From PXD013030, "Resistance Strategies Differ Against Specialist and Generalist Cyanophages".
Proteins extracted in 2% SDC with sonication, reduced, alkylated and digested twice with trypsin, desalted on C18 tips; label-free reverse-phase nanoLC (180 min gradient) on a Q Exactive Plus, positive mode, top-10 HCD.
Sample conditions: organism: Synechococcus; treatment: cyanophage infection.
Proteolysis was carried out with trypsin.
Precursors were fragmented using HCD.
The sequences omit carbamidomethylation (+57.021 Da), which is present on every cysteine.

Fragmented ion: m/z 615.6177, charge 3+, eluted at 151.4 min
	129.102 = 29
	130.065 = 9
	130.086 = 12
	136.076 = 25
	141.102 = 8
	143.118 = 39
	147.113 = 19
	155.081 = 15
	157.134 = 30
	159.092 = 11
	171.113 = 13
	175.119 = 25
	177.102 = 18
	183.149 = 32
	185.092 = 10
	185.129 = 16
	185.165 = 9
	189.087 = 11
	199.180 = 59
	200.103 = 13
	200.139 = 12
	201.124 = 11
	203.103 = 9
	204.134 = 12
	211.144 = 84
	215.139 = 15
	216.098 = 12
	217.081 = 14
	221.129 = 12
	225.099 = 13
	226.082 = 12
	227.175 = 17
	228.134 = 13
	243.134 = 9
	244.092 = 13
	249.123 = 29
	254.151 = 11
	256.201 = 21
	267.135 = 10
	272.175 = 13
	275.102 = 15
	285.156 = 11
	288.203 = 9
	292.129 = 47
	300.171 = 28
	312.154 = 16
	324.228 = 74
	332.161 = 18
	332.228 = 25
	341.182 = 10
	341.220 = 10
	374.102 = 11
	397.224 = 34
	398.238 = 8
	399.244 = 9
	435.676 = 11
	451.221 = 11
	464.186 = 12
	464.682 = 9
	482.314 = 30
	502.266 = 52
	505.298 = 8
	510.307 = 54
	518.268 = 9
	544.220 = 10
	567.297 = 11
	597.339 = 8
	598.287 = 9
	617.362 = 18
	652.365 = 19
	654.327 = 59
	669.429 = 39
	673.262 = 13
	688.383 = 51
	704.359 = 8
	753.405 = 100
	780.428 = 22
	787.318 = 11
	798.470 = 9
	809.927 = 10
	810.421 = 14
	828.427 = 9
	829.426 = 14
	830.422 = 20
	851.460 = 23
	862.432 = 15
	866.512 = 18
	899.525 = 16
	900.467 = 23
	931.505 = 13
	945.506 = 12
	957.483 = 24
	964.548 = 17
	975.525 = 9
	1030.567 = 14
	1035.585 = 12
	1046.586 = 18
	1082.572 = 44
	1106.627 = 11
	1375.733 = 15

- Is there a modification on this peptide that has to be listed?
  Yes. To report: oxidation on M4.

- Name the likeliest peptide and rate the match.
  SHTM(ox)AENTGFVSCFLK (0.99)

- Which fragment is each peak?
  y6 753.405; y5 654.327; y1-H2O 129.102; y8 957.483; y7 900.467; y1 147.113; b2 225.099; b6 673.262; b9-H2O++ 464.186; y1-NH3 130.086; y3++ 204.134; y4 567.297; b7 787.318; b8-H2O++ 435.676; b5 544.220; b9-NH3++ 464.682

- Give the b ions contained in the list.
  b2, b5, b6 and b7.

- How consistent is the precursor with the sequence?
  m/z (calc) = 615.6150; error = +4.3 ppm.